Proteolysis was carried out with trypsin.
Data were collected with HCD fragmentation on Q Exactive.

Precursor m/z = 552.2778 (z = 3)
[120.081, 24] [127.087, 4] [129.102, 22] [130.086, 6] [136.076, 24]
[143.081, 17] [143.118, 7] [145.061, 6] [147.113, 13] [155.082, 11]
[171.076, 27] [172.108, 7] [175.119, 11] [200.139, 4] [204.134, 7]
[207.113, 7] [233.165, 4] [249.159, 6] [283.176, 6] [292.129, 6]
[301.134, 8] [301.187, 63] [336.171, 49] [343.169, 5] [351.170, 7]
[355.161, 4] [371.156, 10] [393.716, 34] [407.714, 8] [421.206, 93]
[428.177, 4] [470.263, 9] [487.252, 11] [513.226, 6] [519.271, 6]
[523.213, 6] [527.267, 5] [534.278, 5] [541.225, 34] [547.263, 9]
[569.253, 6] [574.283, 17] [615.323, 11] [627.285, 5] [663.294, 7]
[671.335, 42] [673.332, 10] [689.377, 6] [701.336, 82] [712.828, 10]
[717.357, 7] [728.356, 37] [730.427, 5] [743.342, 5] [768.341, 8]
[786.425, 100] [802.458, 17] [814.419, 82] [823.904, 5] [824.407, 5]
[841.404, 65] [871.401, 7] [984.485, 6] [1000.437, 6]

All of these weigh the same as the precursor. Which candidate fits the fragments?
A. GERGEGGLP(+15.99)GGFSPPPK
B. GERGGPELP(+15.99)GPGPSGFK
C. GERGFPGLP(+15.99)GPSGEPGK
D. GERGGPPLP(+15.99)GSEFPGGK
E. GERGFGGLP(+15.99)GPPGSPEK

Chosen: C (GERGFPGLP(+15.99)GPSGEPGK). Matched b and y ions: 4 for A, 2 for B, 17 for C, 3 for D and 3 for E.

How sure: 90%
Fragment ions: y1 +K (147.11); y2 +G (204.13); y3 +P (301.19); y5 +GE (487.25); y6 +S (574.28); y7 +P (671.34); y7^2 (336.17); y8 +G (728.36); y9 +P(+15.99) (841.40); y9^2 (421.21); b3 +GER (343.17); b5 +GF (547.26); b7 +PG (701.34); b7^2 (351.17); b8 +L (814.42); b8^2 (407.71); b10 +P(+15.99)G (984.49); y1-H2O (129.10); y1-NH3 (130.09); y3-H2O (283.18); b6-NH3 (627.29); a5 (519.27); a8 (786.43); int PG-CO (127.09); int P(+15.99)G-CO (143.08); int SG (145.06); int PG (155.08); int P(+15.99)G (171.08); int P(+15.99)GPS (355.16); int PSGE (371.16); int P(+15.99)GPSGE (541.23); F immonium (120.08)